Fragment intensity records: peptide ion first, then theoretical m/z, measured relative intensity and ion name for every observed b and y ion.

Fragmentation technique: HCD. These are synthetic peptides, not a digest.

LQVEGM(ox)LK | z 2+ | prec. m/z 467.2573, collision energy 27
147.113	41	y(1)
242.150	100	b(2)
260.197	7	y(2)
297.152	2	y(5)++
341.218	7	b(3)
410.715	5	y(7)++
464.254	23	y(4)
593.296	61	y(5)
820.423	16	y(7)

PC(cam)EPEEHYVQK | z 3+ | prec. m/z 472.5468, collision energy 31
147.113	48	y(1)
258.091	53	b(2)
275.171	24	y(2)
337.685	33	y(5)++
374.240	22	y(3)
387.133	61	b(3)
402.206	14	y(6)++
440.169	100	b(7)++
466.727	2	y(7)++
484.186	5	b(4)
515.254	91	y(8)++
521.700	63	b(8)++
537.303	43	y(4)
571.235	38	b(9)++
613.229	24	b(5)
635.264	14	b(10)++
659.790	46	y(10)++
674.362	22	y(5)
742.271	31	b(6)
803.405	13	y(6)
879.330	14	b(7)
932.447	7	y(7)
1029.500	50	y(8)
1042.393	6	b(8)
1141.462	2	b(9)

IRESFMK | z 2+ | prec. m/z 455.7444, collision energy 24
147.113	59	y(1)
270.192	3	b(2)
278.153	17	y(2)
399.202	3	y(6)++
399.235	5	b(3)
425.222	2	y(3)
486.267	6	b(4)
512.254	4	y(4)
633.336	70	b(5)
641.296	5	y(5)
764.376	100	b(6)

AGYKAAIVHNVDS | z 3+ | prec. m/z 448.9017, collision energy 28
106.050	61	y(1)
129.066	5	b(2)
221.077	13	y(2)
281.653	2	b(6)++
292.129	3	b(3)
420.224	6	b(4)
456.259	37	b(9)++
491.261	12	b(5)
513.280	100	b(10)++
527.288	4	y(10)++
562.298	31	b(6)
562.814	28	b(11)++
571.247	2	y(5)
620.328	66	b(12)++
637.330	1	y(12)++
670.315	3	y(6)
675.382	15	b(7)
774.451	18	b(8)
911.510	4	b(9)

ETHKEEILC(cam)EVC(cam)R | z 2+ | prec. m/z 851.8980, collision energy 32
175.119	14	y(1)
335.150	9	y(2)
368.156	22	b(3)
434.218	12	y(3)
496.251	18	b(4)
563.261	9	y(4)
625.294	9	b(5)
668.323	18	y(10)++
723.291	26	y(5)
736.853	55	y(11)++
754.337	11	b(6)
787.377	16	y(12)++
836.375	40	y(6)
867.421	6	b(7)
949.459	27	y(7)
980.505	3	b(8)
1078.502	45	y(8)
1207.545	100	y(9)
1335.640	51	y(10)
1472.698	3	y(11)

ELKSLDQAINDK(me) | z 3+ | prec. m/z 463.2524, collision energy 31
161.128	27	y(1)
243.134	1	b(2)
252.145	7	y(4)++
276.155	19	y(2)
390.198	91	y(3)
458.261	2	b(4)
503.282	100	y(4)
571.345	1	b(5)
573.312	14	y(10)++
574.320	81	y(5)
686.372	14	b(6)
702.378	9	y(6)
814.430	3	b(7)
817.405	3	y(7)
885.468	1	b(8)
930.489	2	y(8)
1017.521	4	y(9)

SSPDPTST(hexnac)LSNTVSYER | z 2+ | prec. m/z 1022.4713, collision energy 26
175.071	12	b(2)
175.119	18	y(1)
304.162	15	y(2)
387.151	26	b(4)
467.225	18	y(3)
484.204	4	b(5)
554.257	79	y(4)
585.251	17	b(6)
653.325	24	y(5)
672.284	17	b(7)
754.373	22	y(6)
829.399	9	y(13)++
868.416	57	y(7)
935.439	37	y(15)++
955.448	100	y(8)
1068.532	50	y(9)
1372.659	6	y(10)
1459.691	3	y(11)
1560.739	2	y(12)
1657.792	6	y(13)